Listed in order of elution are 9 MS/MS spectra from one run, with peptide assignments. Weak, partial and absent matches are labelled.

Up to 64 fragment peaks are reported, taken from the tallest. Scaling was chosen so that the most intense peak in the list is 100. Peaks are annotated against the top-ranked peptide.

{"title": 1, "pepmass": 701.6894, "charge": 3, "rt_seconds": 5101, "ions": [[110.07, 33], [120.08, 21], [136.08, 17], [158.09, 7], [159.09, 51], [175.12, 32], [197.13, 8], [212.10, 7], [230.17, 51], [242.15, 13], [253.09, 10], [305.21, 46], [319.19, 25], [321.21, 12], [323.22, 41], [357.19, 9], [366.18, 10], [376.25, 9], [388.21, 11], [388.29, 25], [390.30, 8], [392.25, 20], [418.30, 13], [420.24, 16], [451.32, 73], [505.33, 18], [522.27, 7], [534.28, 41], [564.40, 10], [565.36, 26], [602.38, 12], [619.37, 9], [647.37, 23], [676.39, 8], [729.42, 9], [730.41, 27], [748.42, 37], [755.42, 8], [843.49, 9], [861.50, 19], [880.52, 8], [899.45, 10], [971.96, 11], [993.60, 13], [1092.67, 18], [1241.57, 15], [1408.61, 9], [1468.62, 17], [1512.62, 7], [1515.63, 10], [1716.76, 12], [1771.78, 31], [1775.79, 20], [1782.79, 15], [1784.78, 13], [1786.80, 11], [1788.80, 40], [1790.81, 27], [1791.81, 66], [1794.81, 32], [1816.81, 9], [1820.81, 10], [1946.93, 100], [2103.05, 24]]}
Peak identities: 120.08 = F immonium | 305.21 = cleaved tag | 392.25 = b1 | 451.32 = y1 | 564.40 = y2 | 1408.61 = b10 | 2103.05 = precursor
Assignment: [+304.2071]-SANEFSETESMLK[+304.2071], carrying a sodium ion in place of a proton (+21.982 Da) at an undetermined site [unlikely, 30%]

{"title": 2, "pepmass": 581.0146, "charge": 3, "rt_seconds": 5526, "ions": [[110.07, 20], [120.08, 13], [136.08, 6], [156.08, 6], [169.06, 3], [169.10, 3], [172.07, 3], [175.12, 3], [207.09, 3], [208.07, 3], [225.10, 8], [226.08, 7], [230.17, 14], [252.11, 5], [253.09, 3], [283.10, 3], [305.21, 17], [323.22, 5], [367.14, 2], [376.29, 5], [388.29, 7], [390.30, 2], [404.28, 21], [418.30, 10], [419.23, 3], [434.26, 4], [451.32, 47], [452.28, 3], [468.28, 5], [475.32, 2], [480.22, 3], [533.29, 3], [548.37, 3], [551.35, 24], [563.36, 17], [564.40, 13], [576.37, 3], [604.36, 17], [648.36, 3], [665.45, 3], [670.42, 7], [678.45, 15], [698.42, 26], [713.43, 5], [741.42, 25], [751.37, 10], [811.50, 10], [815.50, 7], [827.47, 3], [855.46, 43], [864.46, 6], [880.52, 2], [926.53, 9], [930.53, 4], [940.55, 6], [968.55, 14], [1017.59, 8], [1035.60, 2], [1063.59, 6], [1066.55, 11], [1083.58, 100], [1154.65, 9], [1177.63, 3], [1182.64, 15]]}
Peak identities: 110.07 = H immonium | 120.08 = F immonium | 305.21 = cleaved tag | 367.14 = int. N[+0.9840]HN | 376.29 = a1 | 404.28 = b1 | 451.32 = y1 | 480.22 = int. IN[+0.9840]HN | 551.35 = b2 | 564.40 = y2 | 670.42 = a3 | 678.45 = y3 | 698.42 = b3 | 811.50 = b4 | 815.50 = y4 | 926.53 = b5 | 930.53 = y5 | 1035.60 = a6 | 1063.59 = b6 | 1177.63 = b7
Assignment: [+304.2071]-VFFIN[+0.9840]HNIK[+304.2071] [confident, 99%]
Modified residues: a TMTpro tag on the N-terminus, deamidation on N5 and a TMTpro tag on K9
Matched intensity: 38%
From protein: E3 ubiquitin-protein ligase NEDD4 (Nedd4, P46935)
Organism: Mus musculus

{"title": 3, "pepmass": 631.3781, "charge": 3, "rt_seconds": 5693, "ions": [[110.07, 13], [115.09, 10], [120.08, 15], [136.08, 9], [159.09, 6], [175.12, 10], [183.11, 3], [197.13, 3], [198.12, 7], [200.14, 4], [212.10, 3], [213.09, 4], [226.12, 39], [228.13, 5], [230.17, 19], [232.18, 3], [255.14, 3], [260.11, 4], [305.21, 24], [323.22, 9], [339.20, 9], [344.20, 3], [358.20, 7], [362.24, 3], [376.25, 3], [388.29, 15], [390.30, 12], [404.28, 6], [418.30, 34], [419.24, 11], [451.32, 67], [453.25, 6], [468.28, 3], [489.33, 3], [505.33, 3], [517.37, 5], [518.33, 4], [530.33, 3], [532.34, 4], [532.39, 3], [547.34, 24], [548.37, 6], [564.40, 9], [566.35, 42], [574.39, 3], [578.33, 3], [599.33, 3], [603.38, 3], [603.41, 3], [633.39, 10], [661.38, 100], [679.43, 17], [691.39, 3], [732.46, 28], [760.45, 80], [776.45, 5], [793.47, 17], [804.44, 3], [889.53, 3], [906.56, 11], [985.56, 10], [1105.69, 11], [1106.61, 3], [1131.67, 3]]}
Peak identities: 197.13 = int. VP | 198.12 = int. PQ-CO | 200.14 = int. LN-CO | 226.12 = int. PQ | 228.13 = int. LN | 305.21 = cleaved tag | 339.20 = int. PQL | 390.30 = a1 | 418.30 = b1 | 451.32 = y1 | 453.25 = int. PQLN | 547.34 = b2 | 566.35 = y2 | 633.39 = a3 | 661.38 = b3 | 679.43 = y3 | 732.46 = a4 | 760.45 = b4 | 776.45 = y4-NH3 | 793.47 = y4 | 889.53 = y5-NH3 | 906.56 = y5 | 985.56 = b6 | 1131.67 = y7
Assignment: [+304.2071]-LENVPQLNLDK[+304.2071] picked at isotope +1 [confident, 99%]
Modified residues: a TMTpro tag on the N-terminus and a TMTpro tag on K11
Matched intensity: 70%
From protein: Poly(ADP-ribose) glycohydrolase (Parg, O88622)
Organism: Mus musculus

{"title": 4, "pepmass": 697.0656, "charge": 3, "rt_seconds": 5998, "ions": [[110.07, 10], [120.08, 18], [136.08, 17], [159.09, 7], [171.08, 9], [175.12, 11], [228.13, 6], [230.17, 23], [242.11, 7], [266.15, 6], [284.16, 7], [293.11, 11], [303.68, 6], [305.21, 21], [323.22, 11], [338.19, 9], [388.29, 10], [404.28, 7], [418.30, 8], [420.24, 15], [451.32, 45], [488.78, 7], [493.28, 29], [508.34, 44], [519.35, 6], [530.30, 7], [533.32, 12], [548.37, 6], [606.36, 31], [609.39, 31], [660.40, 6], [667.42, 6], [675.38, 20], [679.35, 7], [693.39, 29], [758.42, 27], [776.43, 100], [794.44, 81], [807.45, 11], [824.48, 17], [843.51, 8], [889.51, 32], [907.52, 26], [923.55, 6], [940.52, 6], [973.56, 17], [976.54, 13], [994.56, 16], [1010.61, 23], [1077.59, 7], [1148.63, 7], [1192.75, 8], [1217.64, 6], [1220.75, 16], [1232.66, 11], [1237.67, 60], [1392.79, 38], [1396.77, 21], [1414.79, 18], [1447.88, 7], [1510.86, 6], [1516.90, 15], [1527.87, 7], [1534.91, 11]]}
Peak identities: 228.13 = int. VQ | 305.21 = cleaved tag | 451.32 = y1 | 493.28 = b2 | 508.34 = y2 | 606.36 = b3 | 609.39 = y3 | 675.38 = b4-H2O | 693.39 = b4 | 776.43 = b5-H2O | 794.44 = b5 | 807.45 = y5-NH3 | 824.48 = y5 | 889.51 = b6-H2O | 907.52 = b6 | 923.55 = y6 | 976.54 = b7-H2O | 994.56 = b7 | 1077.59 = b8-H2O | 1148.63 = b9-H2O
Assignment: [+304.2071]-GMLSTISTAVQSTGK[+304.2071] [confident, 99%]
Modified residues: a TMTpro tag on the N-terminus and a TMTpro tag on K15
Matched intensity: 51%
From protein: Protein FAM114A2 (Fam114a2, Q8VE88)
Organism: Mus musculus

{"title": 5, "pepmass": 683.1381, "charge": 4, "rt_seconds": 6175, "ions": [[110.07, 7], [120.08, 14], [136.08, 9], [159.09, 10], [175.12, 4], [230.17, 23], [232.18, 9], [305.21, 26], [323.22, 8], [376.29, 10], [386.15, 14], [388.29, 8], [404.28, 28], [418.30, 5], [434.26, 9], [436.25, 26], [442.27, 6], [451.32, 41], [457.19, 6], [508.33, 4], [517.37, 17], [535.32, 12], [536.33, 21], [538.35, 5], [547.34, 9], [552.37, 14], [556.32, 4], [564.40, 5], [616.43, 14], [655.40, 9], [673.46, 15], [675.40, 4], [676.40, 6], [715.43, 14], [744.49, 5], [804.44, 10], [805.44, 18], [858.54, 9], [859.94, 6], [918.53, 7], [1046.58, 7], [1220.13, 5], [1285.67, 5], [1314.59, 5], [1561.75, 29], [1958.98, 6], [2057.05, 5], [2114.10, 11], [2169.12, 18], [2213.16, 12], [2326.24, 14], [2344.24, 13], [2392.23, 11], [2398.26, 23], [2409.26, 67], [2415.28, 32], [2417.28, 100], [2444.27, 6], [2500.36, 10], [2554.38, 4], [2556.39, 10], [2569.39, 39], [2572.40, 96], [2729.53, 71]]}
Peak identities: 120.08 = F immonium | 305.21 = cleaved tag | 376.29 = a1 | 404.28 = b1 | 451.32 = y1 | 517.37 = b2 | 616.43 = b3 | 673.46 = b4 | 744.49 = b5 | 858.54 = b6 | 1285.67 = b9 | 2114.10 = y13 | 2213.16 = y14 | 2326.24 = y15 | 2729.53 = precursor
Assignment: [+304.2071]-VLVGANFEEVAFDEK[+304.2071]K[+304.2071] plus a sodium ion in place of a proton (+21.982 Da), site not determined [probable, 90%]
From protein: Protein disulfide-isomerase (P4hb, P09103)
Organism: Mus musculus

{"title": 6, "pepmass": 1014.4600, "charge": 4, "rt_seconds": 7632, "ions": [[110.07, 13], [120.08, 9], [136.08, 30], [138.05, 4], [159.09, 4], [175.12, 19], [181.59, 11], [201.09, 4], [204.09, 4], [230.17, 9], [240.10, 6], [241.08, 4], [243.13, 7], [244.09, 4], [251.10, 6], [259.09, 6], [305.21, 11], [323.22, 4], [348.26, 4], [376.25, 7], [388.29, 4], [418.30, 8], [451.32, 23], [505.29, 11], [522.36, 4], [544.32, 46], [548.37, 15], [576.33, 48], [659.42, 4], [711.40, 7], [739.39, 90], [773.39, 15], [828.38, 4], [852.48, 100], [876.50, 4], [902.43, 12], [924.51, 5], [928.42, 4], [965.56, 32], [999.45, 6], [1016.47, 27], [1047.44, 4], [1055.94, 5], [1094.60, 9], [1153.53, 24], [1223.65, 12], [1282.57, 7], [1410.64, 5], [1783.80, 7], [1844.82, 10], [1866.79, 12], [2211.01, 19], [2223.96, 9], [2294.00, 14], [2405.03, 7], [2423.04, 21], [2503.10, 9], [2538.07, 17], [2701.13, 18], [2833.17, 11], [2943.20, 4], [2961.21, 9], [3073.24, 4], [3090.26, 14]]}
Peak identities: 110.07 = H immonium | 136.08 = Y immonium | 175.12 = y1 | 201.09 = int. EA | 241.08 = int. EE-H2O | 243.13 = int. IE | 244.09 = int. QD | 259.09 = int. EE | 305.21 = cleaved tag | 348.26 = a1 | 376.25 = b1 | 505.29 = b2 | 544.32 = y4 | 576.33 = b3 | 711.40 = a4 | 739.39 = b4 | 773.39 = y6 | 852.48 = b5 | 902.43 = y7 | 965.56 = b6 | 999.45 = y8-NH3 | 1016.47 = y8 | 1094.60 = b7 | 1153.53 = y9 | 1223.65 = b8 | 1282.57 = y10 | 1410.64 = y11 | 1783.80 = b12 | 1844.82 = y15 | 2211.01 = b16 | 2405.03 = y20-H2O | 2423.04 = y20 | 2503.10 = b18 | 2538.07 = y21 | 2701.13 = y22 | 2943.20 = y24-H2O | 2961.21 = y24 | 3073.24 = y25-NH3 | 3090.26 = y25
Assignment: [+304.2071]-AEAYLIEEMYDEAIQDYEAAQEHNENDQQIR, carrying a sodium ion in place of a proton (+21.982 Da) at an undetermined site [probable, 90%]
From protein: DnaJ homolog subfamily C member 3 (Dnajc3, Q91YW3)
Organism: Mus musculus

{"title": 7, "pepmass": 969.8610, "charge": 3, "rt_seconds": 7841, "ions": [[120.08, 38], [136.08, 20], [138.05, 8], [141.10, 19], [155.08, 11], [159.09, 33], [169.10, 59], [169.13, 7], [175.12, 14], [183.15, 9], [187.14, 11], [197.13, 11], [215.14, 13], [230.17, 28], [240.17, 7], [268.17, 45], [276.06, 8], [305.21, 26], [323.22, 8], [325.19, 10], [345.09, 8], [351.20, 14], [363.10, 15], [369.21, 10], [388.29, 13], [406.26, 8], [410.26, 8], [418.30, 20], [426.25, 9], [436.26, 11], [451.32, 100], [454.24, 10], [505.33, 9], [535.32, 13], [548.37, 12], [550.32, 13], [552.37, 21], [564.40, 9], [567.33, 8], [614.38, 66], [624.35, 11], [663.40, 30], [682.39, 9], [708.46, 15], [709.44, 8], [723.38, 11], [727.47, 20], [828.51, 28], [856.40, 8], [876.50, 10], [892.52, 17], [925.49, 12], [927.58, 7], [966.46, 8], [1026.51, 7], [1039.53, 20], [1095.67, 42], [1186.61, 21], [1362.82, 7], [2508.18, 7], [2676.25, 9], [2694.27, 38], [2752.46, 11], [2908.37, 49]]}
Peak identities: 136.08 = Y immonium | 159.09 = W immonium | 268.17 = int. PGL | 276.06 = b2 | 305.21 = cleaved tag | 345.09 = b3-H2O | 363.10 = b3 | 369.21 = int. LTPG | 436.26 = int. PAVPA | 451.32 = y1 | 454.24 = int. PGLW | 535.32 = int. PAVPAV | 567.33 = int. PGLWL | 614.38 = y2 | 624.35 = int. PGLWLG | 727.47 = y3 | 828.51 = y4 | 927.58 = y5 | 1095.67 = y7 | 1362.82 = y10
Assignment: C[+57.0215]DSMTLTPGLWLGLPAVPAVTLYK[+304.2071] [probable, 90%]
Modified residues: carbamidomethylation on C1 and a TMTpro tag on K24
Matched intensity: 42%
From protein: Pyridoxal-dependent decarboxylase domain-containing protein 1 (Pdxdc1, Q99K01)
Organism: Mus musculus

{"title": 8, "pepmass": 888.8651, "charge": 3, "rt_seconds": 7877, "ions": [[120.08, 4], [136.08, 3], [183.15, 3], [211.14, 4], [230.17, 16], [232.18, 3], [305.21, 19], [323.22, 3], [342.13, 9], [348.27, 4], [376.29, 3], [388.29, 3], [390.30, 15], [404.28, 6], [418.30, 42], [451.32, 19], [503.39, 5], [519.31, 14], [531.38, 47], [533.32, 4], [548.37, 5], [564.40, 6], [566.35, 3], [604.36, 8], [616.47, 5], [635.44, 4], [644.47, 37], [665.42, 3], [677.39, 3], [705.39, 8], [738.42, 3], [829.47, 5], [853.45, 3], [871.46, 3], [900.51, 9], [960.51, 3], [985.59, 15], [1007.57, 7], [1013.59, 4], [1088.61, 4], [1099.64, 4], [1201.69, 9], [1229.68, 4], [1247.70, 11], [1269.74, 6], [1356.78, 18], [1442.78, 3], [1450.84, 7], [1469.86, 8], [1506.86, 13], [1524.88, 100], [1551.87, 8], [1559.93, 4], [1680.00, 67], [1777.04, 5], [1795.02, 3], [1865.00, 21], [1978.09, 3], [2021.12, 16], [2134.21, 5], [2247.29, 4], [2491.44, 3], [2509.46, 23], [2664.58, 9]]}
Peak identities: nothing assigned
Assignment: no reliable match

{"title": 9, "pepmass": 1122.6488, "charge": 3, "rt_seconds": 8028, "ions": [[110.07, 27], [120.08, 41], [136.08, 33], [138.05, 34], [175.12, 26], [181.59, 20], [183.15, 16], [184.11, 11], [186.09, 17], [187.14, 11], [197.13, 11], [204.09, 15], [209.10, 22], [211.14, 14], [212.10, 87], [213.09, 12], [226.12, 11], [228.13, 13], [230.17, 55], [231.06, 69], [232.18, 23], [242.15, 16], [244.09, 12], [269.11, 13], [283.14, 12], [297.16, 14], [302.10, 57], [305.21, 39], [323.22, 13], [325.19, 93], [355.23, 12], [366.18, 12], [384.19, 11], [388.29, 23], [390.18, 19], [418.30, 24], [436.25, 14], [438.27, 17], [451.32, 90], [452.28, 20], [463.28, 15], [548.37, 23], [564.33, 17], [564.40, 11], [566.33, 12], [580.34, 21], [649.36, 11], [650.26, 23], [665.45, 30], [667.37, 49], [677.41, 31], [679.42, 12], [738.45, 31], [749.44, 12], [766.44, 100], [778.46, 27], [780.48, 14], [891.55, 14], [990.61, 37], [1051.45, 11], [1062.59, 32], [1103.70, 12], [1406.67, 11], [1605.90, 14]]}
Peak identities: 136.08 = Y immonium | 305.21 = cleaved tag | 451.32 = y1 | 463.28 = b2 | 564.33 = b3 | 564.40 = y2 | 665.45 = y3 | 677.41 = b4 | 778.46 = b5 | 780.48 = y4 | 891.55 = b6 | 990.61 = b7 | 1103.70 = b8
Assignment: [+304.2071]-GTTITLVLK[+304.2071]EEASDYLELDTIK[+304.2071] picked at isotope +1 [confident, 99%]
Modified residues: a TMTpro tag on the N-terminus, a TMTpro tag on K9 and a TMTpro tag on K22
Matched intensity: 22%
From protein: Endoplasmin (Hsp90b1, P08113)
Organism: Mus musculus

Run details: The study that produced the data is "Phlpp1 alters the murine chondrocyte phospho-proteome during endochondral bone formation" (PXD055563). Taxon: Mus musculus. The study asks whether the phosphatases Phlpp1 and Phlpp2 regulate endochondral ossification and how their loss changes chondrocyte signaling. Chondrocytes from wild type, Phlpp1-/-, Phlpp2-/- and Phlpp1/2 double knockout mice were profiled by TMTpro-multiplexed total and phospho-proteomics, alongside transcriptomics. The sample: material: chondrocytes; extract: total protein (unenriched); fraction: 08. Protease: trypsin. MS instrument: Orbitrap Fusion Lumos.